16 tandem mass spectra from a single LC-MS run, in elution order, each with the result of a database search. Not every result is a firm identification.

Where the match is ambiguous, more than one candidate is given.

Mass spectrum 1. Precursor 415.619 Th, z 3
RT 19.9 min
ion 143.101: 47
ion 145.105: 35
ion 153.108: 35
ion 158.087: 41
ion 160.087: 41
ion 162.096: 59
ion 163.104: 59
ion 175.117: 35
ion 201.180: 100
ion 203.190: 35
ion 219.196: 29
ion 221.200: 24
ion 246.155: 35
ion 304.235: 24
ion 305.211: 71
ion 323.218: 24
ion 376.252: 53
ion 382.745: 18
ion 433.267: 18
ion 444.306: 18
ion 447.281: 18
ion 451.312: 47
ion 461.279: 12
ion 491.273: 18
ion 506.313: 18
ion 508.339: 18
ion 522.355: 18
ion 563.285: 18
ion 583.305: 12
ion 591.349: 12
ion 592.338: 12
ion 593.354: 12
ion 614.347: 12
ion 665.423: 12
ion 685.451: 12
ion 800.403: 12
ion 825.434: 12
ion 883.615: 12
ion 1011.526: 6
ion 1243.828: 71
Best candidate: none found

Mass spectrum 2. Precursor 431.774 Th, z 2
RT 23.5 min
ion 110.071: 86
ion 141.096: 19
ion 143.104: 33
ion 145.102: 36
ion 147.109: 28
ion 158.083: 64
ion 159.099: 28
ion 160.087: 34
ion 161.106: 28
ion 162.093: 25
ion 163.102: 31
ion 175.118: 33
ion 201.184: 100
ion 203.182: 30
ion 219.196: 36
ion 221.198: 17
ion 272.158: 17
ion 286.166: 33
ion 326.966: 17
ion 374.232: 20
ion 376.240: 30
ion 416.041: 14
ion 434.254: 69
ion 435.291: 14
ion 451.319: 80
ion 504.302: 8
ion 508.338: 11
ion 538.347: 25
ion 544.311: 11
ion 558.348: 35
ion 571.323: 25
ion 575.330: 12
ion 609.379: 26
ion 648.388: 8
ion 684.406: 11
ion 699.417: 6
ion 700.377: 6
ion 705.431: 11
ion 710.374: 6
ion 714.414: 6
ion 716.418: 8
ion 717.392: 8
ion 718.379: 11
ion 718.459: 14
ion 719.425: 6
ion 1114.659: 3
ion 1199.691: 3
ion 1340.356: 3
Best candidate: unidentified

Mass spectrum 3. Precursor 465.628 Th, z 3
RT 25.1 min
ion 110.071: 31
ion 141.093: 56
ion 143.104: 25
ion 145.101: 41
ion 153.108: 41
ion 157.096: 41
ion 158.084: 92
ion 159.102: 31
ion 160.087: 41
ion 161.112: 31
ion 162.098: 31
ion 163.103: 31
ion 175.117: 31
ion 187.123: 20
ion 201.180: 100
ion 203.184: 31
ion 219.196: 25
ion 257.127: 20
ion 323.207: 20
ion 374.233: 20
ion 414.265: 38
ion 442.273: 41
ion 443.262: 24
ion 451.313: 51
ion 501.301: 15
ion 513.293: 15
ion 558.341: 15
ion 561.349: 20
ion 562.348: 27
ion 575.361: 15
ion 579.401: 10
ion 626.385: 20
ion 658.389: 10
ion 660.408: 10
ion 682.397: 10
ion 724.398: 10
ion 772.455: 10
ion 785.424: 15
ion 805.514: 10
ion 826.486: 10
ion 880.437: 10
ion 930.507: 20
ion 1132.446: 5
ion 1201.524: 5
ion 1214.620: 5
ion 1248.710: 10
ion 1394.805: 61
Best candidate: unassigned

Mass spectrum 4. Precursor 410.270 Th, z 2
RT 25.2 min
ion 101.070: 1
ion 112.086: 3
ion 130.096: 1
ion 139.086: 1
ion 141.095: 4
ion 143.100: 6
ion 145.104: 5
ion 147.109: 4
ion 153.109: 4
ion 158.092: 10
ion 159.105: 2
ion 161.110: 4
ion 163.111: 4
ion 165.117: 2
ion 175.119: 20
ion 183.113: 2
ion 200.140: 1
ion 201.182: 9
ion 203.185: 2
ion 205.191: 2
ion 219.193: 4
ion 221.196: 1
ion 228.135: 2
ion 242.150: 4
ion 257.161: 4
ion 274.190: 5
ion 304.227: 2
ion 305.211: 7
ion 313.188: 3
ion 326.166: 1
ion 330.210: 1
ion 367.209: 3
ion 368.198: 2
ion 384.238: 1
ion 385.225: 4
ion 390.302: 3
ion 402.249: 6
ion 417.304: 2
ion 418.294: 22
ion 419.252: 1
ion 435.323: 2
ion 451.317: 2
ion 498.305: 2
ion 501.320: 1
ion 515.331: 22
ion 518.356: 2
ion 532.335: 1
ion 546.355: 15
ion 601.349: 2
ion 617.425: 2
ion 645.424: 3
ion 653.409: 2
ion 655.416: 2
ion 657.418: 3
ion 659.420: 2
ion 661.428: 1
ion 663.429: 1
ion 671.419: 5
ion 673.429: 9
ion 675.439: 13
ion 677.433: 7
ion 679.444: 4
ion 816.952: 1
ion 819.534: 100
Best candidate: no reliable match

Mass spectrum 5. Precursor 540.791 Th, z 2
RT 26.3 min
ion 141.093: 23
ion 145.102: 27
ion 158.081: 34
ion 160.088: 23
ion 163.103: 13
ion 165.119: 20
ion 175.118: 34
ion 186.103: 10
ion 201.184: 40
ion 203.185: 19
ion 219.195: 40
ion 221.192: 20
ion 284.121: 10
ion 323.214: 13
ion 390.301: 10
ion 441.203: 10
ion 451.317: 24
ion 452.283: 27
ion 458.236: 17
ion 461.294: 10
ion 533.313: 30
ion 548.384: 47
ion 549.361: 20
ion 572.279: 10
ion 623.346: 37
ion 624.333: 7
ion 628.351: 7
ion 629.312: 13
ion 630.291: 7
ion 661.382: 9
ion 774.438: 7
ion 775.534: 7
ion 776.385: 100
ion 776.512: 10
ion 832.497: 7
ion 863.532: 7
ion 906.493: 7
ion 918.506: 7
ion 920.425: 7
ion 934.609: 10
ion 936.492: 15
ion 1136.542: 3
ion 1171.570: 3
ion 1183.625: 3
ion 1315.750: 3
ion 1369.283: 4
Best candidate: (itraq8)-FGNPGER
Reliability: 65%
Explained peaks: 175.118 = y_1, 458.236 = y_4, 572.279 = y_5, 452.283 = b_1, 623.346 = b_3, 441.203 = y_4-NH3

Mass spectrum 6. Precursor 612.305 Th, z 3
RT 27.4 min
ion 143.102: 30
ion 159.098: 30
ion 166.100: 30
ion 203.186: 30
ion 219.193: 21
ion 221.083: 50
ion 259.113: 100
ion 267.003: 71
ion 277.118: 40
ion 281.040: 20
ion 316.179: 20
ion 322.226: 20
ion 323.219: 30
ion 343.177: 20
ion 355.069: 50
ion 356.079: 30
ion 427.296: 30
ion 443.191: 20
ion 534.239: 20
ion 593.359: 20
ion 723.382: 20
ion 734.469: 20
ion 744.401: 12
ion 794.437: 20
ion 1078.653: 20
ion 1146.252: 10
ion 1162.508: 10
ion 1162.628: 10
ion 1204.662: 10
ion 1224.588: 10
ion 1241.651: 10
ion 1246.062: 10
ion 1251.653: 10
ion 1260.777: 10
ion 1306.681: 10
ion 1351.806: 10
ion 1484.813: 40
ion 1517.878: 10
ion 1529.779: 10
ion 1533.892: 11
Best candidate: unidentified

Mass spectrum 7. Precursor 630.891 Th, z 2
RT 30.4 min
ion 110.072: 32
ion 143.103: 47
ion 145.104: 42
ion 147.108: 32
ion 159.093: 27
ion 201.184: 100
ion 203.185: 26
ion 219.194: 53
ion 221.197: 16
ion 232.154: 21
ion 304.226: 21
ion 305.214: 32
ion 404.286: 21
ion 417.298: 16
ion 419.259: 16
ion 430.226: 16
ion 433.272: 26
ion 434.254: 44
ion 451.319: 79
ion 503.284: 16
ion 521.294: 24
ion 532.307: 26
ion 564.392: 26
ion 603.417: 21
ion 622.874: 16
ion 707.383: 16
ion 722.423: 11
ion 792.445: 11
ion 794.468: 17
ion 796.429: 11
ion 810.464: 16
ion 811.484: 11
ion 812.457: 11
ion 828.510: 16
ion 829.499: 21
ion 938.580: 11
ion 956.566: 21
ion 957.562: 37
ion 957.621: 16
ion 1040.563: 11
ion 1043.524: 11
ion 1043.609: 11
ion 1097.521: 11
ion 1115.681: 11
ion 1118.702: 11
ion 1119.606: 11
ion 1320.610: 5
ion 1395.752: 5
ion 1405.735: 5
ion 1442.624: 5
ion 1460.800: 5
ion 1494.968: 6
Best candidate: none found

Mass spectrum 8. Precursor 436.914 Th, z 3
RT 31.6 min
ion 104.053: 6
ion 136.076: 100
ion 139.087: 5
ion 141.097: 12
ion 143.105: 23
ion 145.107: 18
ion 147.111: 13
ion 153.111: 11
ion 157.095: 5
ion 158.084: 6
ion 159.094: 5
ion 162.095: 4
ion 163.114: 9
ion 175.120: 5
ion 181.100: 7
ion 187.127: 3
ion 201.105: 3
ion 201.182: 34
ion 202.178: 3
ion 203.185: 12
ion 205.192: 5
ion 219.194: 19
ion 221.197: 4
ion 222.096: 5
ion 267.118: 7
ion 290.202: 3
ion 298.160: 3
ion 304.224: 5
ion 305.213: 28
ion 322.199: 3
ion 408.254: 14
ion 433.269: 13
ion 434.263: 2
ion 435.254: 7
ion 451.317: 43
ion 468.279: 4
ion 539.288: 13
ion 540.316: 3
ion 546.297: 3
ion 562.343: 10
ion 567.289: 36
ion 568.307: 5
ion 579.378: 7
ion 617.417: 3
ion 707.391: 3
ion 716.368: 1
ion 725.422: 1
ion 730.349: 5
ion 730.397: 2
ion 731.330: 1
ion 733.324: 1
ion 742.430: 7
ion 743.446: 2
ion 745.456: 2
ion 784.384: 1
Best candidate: not identified

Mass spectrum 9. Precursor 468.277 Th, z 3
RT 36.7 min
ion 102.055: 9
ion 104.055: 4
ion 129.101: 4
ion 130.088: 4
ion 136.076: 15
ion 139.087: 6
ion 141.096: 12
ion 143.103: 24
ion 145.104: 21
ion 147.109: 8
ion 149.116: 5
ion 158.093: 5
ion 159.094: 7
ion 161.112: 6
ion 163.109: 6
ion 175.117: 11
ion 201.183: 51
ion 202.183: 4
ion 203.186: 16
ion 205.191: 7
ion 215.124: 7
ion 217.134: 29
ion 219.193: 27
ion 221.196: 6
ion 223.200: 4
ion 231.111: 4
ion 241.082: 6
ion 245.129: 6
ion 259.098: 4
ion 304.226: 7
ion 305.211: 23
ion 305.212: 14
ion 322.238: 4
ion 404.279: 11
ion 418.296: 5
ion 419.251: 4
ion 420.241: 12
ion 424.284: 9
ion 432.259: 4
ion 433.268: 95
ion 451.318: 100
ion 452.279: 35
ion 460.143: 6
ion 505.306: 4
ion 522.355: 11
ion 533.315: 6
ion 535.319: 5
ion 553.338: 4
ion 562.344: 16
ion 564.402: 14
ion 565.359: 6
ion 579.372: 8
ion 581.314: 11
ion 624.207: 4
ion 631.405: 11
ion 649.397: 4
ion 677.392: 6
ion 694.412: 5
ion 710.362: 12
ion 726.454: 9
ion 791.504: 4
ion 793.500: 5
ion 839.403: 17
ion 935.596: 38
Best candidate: unknown

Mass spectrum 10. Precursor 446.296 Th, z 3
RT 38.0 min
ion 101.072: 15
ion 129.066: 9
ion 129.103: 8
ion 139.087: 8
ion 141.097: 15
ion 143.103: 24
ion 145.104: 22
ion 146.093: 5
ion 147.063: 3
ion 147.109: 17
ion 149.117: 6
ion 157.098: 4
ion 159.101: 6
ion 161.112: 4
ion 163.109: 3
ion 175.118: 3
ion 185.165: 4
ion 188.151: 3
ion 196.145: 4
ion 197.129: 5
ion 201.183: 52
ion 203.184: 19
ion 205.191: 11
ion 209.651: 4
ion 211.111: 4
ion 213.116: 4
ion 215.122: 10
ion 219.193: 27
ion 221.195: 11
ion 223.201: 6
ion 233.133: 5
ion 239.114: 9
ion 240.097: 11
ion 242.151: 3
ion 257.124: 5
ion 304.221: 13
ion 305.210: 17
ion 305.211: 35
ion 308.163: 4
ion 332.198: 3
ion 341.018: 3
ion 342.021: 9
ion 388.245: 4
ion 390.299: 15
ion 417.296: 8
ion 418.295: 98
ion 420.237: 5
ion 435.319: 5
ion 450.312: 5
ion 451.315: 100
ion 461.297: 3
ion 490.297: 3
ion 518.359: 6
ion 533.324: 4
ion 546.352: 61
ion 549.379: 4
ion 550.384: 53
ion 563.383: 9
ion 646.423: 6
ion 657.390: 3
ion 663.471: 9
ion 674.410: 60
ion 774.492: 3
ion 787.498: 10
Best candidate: not identified

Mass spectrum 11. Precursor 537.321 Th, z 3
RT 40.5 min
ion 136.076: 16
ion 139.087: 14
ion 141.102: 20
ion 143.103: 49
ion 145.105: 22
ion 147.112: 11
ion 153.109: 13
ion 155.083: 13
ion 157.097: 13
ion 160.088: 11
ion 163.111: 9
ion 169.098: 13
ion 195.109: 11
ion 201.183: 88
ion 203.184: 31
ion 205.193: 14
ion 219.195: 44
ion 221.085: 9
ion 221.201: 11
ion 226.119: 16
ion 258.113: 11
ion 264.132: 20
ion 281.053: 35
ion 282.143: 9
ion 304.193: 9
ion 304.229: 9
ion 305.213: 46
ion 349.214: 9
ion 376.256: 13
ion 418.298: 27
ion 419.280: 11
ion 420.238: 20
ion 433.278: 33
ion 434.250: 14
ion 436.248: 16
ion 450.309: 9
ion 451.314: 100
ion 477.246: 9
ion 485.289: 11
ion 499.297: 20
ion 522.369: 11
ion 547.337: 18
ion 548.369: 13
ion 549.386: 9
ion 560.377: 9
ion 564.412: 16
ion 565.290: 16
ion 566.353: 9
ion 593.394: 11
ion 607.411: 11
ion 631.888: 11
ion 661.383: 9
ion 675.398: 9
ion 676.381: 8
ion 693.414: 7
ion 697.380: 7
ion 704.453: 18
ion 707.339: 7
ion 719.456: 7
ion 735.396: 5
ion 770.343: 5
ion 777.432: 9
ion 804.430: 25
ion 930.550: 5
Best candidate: no confident match

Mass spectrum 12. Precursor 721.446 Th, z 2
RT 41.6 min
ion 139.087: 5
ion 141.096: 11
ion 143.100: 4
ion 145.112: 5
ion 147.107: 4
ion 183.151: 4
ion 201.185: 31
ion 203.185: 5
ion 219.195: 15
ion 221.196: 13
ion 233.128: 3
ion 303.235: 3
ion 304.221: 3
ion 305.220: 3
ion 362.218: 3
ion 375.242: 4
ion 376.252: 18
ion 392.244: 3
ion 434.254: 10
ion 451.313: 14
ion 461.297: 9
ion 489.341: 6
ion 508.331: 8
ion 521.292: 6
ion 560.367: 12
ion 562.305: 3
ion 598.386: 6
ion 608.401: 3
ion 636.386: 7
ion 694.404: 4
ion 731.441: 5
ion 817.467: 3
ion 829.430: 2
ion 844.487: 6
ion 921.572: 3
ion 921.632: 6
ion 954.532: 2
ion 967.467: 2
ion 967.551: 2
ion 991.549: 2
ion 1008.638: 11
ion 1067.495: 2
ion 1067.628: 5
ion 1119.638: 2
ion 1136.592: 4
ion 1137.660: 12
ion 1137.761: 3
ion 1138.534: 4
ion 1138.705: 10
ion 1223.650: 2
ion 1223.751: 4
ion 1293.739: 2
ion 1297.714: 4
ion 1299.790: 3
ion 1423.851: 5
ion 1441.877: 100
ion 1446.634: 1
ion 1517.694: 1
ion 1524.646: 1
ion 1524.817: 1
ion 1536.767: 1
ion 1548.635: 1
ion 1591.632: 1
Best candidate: unidentified

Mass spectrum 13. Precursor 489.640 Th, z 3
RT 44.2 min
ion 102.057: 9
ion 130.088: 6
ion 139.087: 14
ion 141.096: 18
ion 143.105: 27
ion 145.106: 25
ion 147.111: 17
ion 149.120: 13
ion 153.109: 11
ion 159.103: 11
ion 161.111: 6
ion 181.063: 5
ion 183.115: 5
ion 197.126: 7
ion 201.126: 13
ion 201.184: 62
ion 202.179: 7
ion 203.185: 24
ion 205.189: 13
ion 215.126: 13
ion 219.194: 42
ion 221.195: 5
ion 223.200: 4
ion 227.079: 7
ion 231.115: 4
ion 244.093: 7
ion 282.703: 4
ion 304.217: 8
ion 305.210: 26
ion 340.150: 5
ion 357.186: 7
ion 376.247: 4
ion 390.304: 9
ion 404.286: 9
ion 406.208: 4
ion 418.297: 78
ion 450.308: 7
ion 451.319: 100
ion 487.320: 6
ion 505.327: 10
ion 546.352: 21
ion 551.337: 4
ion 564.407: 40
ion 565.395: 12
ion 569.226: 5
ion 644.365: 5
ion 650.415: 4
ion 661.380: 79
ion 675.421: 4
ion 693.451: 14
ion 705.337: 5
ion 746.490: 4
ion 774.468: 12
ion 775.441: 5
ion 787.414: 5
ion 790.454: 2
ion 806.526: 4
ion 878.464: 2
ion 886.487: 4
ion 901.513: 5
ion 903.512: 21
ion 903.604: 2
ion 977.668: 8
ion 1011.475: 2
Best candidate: (itraq8)-LQDLELK(itraq8)
Reliability: 85%
Residues the ladder does not order: none
Explained peaks: 451.319 = y_1, 564.407 = y_2, 282.703 = y_2^2, 693.451 = y_3, 806.526 = y_4, 418.297 = b_1, 546.352 = b_2, 661.380 = b_3, 774.468 = b_4, 903.512 = b_5, 675.421 = y_3-H2O, 644.365 = b_3-NH3, 886.487 = b_5-NH3, 390.304 = a_1, 244.093 = QD internal, 102.057 = imm(E)

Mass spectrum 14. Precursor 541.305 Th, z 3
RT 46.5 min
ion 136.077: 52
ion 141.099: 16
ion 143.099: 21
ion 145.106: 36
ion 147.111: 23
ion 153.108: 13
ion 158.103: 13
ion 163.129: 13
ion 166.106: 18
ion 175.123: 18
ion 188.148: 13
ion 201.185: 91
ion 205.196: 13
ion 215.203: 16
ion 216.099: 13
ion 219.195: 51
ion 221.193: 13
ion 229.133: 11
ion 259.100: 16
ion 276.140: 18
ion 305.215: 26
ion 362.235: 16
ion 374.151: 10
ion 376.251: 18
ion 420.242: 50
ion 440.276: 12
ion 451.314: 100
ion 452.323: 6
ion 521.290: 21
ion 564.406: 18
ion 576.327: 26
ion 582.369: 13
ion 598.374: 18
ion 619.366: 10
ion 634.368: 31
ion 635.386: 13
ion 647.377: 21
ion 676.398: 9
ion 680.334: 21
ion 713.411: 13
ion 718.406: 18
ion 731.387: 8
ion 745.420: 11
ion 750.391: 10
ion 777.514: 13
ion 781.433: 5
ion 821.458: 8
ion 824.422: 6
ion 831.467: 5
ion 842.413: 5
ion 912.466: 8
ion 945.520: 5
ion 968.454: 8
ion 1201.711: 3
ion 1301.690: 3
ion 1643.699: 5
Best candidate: (itraq8)-DTLFQDFK(itraq8)
Reliability: 85%
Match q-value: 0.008
Taxon: Homo sapiens
Residues the ladder does not order: D6-F7
Explained peaks: 451.314 = y_1, 713.411 = y_3, 420.242 = b_1, 521.290 = b_2, 634.368 = b_3, 781.433 = b_4

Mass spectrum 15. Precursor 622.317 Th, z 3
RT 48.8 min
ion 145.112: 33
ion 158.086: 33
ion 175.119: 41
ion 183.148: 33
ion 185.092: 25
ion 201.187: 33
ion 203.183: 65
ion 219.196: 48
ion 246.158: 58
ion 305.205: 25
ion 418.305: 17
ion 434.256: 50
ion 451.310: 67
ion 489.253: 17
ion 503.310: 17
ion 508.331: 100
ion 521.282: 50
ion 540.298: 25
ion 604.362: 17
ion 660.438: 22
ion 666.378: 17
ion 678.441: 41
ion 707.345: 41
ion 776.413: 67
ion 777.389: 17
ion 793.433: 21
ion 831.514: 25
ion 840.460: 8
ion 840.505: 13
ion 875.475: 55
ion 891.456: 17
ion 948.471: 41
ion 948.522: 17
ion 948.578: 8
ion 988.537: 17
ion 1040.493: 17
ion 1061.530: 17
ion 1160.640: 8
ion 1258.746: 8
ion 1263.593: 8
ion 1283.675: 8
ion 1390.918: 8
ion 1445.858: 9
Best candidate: no confident match

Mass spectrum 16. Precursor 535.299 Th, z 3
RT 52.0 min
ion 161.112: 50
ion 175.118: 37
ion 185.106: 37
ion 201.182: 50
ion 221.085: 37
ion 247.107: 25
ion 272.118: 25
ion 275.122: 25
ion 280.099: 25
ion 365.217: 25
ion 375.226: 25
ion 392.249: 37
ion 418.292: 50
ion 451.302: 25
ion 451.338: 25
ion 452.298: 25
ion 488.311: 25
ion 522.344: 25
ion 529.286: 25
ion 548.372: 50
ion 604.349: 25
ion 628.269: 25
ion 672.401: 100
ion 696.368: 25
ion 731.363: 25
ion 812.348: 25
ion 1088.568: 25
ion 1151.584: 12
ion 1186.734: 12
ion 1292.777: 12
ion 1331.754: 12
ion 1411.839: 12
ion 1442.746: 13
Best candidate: no confident match

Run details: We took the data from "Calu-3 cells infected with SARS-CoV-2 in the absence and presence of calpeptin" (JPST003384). Source organism: Homo sapiens. Sample conditions: strain: Calu-3; material: cells. The sample was digested using trypsin. The mass spectrometer was TripleTOF 5600.